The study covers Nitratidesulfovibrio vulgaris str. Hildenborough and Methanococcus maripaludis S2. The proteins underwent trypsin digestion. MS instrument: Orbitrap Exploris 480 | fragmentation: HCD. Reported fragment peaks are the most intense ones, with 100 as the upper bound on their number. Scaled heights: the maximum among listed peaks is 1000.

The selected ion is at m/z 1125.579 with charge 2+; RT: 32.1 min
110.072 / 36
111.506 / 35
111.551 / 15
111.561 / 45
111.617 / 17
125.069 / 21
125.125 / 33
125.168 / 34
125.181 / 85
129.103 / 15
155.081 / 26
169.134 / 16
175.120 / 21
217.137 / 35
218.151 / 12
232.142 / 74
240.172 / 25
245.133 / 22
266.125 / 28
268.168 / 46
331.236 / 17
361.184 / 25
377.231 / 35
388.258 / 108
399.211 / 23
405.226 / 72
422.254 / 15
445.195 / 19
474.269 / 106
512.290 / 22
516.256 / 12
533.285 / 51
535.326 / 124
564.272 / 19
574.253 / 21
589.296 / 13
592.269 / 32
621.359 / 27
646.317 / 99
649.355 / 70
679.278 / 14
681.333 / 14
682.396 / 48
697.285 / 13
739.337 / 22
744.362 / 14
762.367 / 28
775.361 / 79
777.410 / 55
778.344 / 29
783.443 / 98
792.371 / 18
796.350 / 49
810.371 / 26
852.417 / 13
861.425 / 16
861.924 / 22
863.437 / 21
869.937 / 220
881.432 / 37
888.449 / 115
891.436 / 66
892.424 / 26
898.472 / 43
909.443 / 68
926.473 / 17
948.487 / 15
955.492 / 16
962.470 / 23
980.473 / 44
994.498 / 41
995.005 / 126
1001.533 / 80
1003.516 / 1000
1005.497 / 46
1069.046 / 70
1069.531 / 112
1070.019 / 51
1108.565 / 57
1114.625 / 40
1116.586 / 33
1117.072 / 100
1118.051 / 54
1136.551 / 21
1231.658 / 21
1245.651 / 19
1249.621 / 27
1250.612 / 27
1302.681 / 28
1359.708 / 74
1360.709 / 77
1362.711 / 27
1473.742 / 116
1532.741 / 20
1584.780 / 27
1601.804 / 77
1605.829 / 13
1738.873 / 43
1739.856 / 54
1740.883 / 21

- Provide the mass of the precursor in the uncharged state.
  Applying (m/z − 1.00728) × 2 yields 2249.143 Da.

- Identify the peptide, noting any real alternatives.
  IMPGIHQNGGMIIIEGDIEGR
Chance of being right: 99%

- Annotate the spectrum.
  y1	175.120
y2	232.142
y3	361.184
y4	474.269
y5	589.296
y6	646.317
y7	775.361
y8	888.449
y9	1001.533
y10	1114.625
y11	1245.651
y12	1302.681
y13	1359.708
y14	1473.742
y15	1601.804
y16	1738.873
y16++	869.937
y17++	926.473
y19++	1003.516
y20++	1069.046
b2	245.133
b4	399.211
b5	512.290
b6	649.355
b7	777.410
b9	948.487
b10	1005.497
b11	1136.551
b12	1249.621
b13	1362.711
y15-NH3	1584.780
y16-NH3++	861.425
y19-H2O++	994.498
y19-NH3++	995.005
a2	217.137
a6	621.359
p-H2O++	1116.586
p-NH3++	1117.072
int PG	155.081
int HQ	266.125
int PGI	268.168
int PGIH	405.226
int PGIHQ	533.285
immonium H	110.072
y16-NH3++ isotope	861.924
y13 isotope	1360.709

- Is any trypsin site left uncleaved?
  No missed cleavages.